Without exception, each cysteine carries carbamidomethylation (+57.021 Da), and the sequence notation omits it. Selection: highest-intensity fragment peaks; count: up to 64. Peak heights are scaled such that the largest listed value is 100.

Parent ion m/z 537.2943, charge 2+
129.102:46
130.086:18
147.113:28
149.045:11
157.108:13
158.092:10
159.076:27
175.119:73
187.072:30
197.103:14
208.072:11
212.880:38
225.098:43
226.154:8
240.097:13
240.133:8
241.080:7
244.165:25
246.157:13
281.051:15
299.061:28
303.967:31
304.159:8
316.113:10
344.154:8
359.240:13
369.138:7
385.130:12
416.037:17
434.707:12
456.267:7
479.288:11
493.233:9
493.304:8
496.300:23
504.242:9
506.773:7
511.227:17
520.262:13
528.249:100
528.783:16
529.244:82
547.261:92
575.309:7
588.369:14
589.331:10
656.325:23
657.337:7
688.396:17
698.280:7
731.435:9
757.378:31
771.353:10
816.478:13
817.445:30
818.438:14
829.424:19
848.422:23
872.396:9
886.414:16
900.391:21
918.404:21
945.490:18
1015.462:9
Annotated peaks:
  175.119 y1
  246.157 y2
  359.240 y3
  688.396 y6
  848.422 y7
  945.490 y8
  226.154 b2
  157.108 y1-H2O
  158.092 y1-NH3
  528.783 precursor-NH3++
Best candidate: KPCSLEIAR
Assignment confidence: fairly high
Mods: only the fixed ones
Chemical formula: C45H80N14O14S
Calculated mass: 1072.5699 Da
Bond coverage: 6 of 8
Species: Homo sapiens
Measured neutral mass: 1072.574 Da
Stretches of unproven order: S4-E6

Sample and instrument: The sample is from Homo sapiens. Sample conditions: strain: RD cell line; EV-A71 strain H; material: cells; medium: DMEM with 2% FBS; treatment: EV-A71 infection + vehicle (PBS); dose: MOI 0.01; time: 24 h. Proteolysis: trypsin. Data were collected with HCD fragmentation on Q Exactive HF.